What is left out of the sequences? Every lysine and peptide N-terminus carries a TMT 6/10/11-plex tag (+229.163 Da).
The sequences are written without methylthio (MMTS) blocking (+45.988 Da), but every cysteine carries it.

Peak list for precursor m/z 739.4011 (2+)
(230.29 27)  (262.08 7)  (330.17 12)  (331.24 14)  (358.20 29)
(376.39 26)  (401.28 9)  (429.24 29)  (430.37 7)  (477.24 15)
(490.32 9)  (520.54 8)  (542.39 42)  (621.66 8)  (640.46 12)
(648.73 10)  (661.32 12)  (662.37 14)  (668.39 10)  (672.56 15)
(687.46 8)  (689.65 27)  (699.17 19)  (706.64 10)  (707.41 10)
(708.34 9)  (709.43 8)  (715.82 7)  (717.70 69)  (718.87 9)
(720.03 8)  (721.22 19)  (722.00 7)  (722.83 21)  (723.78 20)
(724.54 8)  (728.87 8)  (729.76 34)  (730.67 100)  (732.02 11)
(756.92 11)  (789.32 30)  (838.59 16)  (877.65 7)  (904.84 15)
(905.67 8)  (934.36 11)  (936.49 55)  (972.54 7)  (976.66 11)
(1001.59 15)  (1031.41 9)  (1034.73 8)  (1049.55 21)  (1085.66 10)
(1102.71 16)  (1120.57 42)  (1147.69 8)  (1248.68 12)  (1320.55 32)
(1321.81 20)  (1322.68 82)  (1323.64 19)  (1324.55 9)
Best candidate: QAIFCYTK
Probability correct: 99%
Matched intensity: 40% | Backbone bonds with an ion: 7 of 7 | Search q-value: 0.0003 | Protein match: General transcription factor 3C polypeptide 3 (GTF3C3, Q9Y5Q9) | Taxon: Homo sapiens | Order not fixed by the main ion series: none
What each peak is: 330.17 is a1+, 358.20 is b1+, 376.39 is y1+, 401.28 is a2+, 429.24 is b2+, 430.37 is b2+ M+1, 477.24 is y2+, 542.39 is b3+, 640.46 is y3+, 730.67 is prec-H2O++, 789.32 is y4+, 838.59 is b5+, 936.49 is y5+, 1001.59 is b6+, 1049.55 is y6+, 1085.66 is b7-NH3+, 1102.71 is b7+ or y7-H2O+, 1120.57 is y7+

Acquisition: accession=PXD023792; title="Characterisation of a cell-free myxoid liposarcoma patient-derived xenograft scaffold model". Material from Homo sapiens was analysed. Sample details: material: decellularised tumour scaffold; clinical group: myxoid liposarcoma. Digested with trypsin. Instrument: Orbitrap Fusion (fragmentation by CID). Expect fragment mass errors of up to 0.5 m/z.